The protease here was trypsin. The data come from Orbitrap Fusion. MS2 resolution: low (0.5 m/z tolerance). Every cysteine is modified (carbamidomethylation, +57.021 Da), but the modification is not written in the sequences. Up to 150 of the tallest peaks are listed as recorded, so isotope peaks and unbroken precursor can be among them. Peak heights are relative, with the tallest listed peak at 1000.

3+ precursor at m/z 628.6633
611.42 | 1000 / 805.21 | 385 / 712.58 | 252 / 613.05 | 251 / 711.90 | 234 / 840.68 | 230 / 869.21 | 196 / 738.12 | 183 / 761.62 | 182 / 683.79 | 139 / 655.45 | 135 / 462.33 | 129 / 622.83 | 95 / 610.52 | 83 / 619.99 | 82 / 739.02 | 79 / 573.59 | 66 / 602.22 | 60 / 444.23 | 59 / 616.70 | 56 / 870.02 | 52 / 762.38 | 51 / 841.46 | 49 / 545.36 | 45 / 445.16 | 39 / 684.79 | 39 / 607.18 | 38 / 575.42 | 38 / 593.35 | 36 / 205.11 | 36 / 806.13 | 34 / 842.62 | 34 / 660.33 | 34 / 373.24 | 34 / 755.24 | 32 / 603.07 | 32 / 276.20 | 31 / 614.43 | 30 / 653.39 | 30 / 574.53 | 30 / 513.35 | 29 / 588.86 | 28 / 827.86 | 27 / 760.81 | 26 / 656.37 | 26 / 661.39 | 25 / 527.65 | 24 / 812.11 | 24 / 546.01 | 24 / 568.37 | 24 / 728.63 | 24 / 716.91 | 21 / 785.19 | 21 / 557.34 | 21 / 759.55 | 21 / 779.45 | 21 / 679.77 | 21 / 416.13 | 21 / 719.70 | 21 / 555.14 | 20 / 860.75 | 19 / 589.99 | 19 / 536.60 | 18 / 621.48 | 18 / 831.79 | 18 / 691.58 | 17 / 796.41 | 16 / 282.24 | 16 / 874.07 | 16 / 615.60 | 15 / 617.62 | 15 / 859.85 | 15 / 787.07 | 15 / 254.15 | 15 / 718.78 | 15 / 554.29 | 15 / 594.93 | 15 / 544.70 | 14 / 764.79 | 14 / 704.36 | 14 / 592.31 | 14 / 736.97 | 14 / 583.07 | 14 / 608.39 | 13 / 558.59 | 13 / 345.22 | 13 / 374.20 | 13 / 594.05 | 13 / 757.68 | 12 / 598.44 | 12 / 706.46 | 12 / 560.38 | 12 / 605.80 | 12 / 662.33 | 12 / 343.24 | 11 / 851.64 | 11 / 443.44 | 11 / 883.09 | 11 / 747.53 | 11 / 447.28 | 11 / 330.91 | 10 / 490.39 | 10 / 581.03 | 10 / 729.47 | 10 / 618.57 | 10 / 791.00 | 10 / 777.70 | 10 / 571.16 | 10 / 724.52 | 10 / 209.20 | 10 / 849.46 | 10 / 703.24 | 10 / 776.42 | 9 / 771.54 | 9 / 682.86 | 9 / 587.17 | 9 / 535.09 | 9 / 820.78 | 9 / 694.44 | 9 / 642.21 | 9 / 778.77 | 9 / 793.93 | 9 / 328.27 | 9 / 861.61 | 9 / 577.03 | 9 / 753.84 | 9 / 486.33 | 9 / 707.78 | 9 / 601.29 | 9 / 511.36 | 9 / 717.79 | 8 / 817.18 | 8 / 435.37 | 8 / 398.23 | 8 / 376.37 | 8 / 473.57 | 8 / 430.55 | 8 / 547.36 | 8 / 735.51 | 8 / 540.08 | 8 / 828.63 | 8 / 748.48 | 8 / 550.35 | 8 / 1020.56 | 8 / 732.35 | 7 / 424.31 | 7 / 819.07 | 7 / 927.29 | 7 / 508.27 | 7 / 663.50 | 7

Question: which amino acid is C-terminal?
K (lysine).

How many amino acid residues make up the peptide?
Residues: 18.

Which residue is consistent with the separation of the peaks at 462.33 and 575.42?
The two peaks differ by 113.09; this matches leucine or isoleucine (L/I), residue mass 113.08.

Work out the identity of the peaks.
205.11: b(2), 276.20: b(3), 444.23: b(5)-H2O, 462.33: b(5), 557.34: b(6)-H2O, 575.42: b(6), 611.42: y(11)²⁺, 622.83: parent-H2O³⁺, 655.45: y(12)²⁺, 711.90: y(13)²⁺, 761.62: y(14)²⁺, 805.21: y(15)²⁺, 812.11: b(16)²⁺, 840.68: y(16)²⁺, 869.21: y(17)²⁺

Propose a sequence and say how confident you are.
FGASVISDFIKESGIADK [very strong]

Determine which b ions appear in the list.
b2, b3, b5, b6 and b16.